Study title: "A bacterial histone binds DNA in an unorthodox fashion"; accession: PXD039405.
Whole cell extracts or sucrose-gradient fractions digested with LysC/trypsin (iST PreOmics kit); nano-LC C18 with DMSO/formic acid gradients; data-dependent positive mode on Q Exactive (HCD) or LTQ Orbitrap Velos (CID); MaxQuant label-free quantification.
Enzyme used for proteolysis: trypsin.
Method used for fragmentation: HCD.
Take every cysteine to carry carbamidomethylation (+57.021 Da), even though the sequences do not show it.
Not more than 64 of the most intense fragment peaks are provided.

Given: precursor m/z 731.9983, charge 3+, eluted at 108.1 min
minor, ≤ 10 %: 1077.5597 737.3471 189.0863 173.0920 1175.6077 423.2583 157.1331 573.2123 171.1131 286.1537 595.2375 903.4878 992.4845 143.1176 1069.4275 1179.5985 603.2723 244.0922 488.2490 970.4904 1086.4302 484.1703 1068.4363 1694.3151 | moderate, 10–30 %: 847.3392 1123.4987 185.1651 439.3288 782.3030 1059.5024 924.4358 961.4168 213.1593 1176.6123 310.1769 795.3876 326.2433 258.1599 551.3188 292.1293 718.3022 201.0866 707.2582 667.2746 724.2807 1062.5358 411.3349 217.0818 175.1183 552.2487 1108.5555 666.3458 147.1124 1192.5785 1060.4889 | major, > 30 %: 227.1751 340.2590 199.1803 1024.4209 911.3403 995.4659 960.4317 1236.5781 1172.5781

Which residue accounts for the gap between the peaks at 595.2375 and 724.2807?
The two peaks differ by 129.0432; this matches glutamate (E), residue mass 129.0426.

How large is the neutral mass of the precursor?
2192.973 Da, found by subtracting 1.00728 from the m/z and multiplying the difference by 3.

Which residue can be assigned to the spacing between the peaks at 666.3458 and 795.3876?
A residue mass of 129.0426, that of glutamate (E), matches the observed gap of 129.0418.

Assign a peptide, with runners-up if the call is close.
SETNYEYQAIAEEDGAIYK
How sure: very high
Competing matches: none in contention

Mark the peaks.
{"y1": 147.1124, "a2": 189.0863, "b2": 217.0818, "internal DGA": 244.0922, "y2": 310.1769, "y3": 423.2583, "y5": 551.3188, "b5": 595.2375, "y6": 666.3458, "b6-NH3": 707.2582, "b6": 724.2807, "y7": 795.3876, "y8": 924.4358, "y9": 995.4659, "b9-H2O": 1068.4363, "b9-NH3": 1069.4275, "b9": 1086.4302, "y10": 1108.5555, "y11": 1179.5985}